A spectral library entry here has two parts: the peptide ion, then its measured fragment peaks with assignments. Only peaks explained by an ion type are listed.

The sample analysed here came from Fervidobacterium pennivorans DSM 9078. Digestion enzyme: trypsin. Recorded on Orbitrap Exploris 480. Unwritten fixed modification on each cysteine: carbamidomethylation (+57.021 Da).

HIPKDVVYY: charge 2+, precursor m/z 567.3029
136.076=93 "imm. Y",
182.081=54 "y1",
223.155=100 "a2",
226.155=12 "int. PK",
251.150=62 "b2",
341.183=9 "int. PKD",
345.144=21 "y2",
345.700=10 "b6²⁺",
440.250=17 "int. PKDV",
539.320=30 "int. PKDVV",
690.394=7 "b6",
702.380=19 "int. PKDVVY",
789.466=11 "b7",
883.456=17 "y7"
Confidence: 0.95

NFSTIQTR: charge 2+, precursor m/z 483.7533
120.081=77 "imm. F",
158.092=7 "y1-NH3",
175.119=28 "y1",
234.124=74 "a2",
262.119=10 "b2",
404.226=14 "y3",
517.308=13 "y4",
618.356=25 "y5",
705.389=100 "y6"
Confidence: 0.99

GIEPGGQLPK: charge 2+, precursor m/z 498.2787
129.102=37 "y1-H2O",
130.086=12 "y1-NH3",
143.118=100 "a2",
147.113=22 "y1",
171.113=46 "b2",
242.151=6 "int. QL",
243.109=12 "int. GGQ",
244.166=43 "y2",
340.163=16 "int. PGGQ",
348.706=32 "y7²⁺",
436.217=7 "b5-H2O",
453.244=16 "int. PGGQL",
599.351=21 "y6",
696.403=63 "y7",
807.436=9 "y8-H2O",
825.444=6 "y8"
Confidence: 0.99

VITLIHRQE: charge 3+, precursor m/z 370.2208
185.165=77 "a2",
285.142=48 "y4²⁺",
341.684=40 "y5²⁺",
432.217=27 "y3",
448.751=36 "y7²⁺",
569.279=100 "y4",
682.363=97 "y5",
795.447=35 "y6",
896.497=18 "y7"
Confidence: 0.99

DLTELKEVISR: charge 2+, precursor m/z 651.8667
175.119=24 "y1",
201.123=100 "a2",
229.118=53 "b2",
231.097=29 "int. TE",
242.186=13 "int. LK",
262.150=13 "y2",
312.155=33 "b3-H2O",
330.165=22 "b3",
344.182=9 "int. LTE",
375.235=15 "y3",
422.766=16 "y7²⁺",
441.197=29 "b4-H2O",
474.303=24 "y4",
478.280=10 "y8-H2O²⁺",
537.810=55 "y9²⁺",
594.348=13 "y10²⁺",
603.345=62 "y5",
642.864=14 "precursor-H2O²⁺",
643.365=16 "precursor-H2O²⁺ isotope",
731.440=94 "y6",
844.523=73 "y7",
973.567=50 "y8",
1074.614=53 "y9"
Confidence: 0.99

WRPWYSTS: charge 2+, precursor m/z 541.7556
136.076=100 "imm. Y",
159.092=31 "imm. W",
189.087=86 "y2-H2O",
207.097=78 "y2",
256.144=22 "int. PW-CO",
284.139=59 "int. PW",
326.161=94 "b2-NH3",
343.188=84 "b2",
395.197=10 "b5²⁺",
423.216=13 "b3-NH3",
429.706=17 "b6-H2O²⁺",
447.202=13 "int. PWY",
598.324=28 "a4",
626.320=66 "b4",
761.391=83 "a5",
789.383=87 "b5",
848.421=52 "a6",
858.403=86 "b6-H2O",
876.414=61 "b6"
Confidence: 0.99